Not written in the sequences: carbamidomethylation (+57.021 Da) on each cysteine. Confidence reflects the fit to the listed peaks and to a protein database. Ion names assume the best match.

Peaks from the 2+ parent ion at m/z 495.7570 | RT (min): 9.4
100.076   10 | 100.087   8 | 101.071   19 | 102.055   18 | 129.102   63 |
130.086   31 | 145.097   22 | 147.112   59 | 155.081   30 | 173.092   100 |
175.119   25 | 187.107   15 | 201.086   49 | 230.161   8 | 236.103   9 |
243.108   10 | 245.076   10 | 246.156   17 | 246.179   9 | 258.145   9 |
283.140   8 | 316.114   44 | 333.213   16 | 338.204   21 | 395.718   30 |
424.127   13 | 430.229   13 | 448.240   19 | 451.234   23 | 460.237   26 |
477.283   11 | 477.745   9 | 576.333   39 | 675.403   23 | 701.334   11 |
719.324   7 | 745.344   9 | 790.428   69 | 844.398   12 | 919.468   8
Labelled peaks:
| m/z | ion |
|---|---|
| 102.055 | E immonium |
| 129.102 | y1-H2O |
| 130.086 | y1-NH3 |
| 147.112 | y1 |
| 173.092 | a2 |
| 187.107 | int(SV) |
| 201.086 | b2 |
| 245.076 | int(ED) |
| 246.179 | y2 |
| 316.114 | b3 |
| 333.213 | y3 |
| 338.204 | y6^2 |
| 395.718 | y7^2 |
| 430.229 | y4-H2O |
| 448.240 | y4 |
| 451.234 | y8-H2O^2 |
| 460.237 | y8^2 |
| 576.333 | y5 |
| 675.403 | y6 |
| 745.344 | b7 |
| 790.428 | y7 |
| 844.398 | b8 |
| 919.468 | y8 |
Best candidate: AEDVKDSVK
Estimated probability: 0.99
Mass error: -3.5 ppm; Bond coverage: 8 of 8; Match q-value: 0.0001; Order taken from the database: none

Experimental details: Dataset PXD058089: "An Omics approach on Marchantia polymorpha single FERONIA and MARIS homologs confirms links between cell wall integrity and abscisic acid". The sample was prepared from Marchantia polymorpha. Experimental condition: run type: fraction series; material: thallus with rhizoids; pooled conditions: Tak-1, Tak-2, Mpfer-1, Mpmri-1; extract: strong cation exchange fractionation; fraction: SCX fraction 5. Proteins were proteolysed with trypsin. The spectra come from Q Exactive Plus, and fragmentation was by HCD.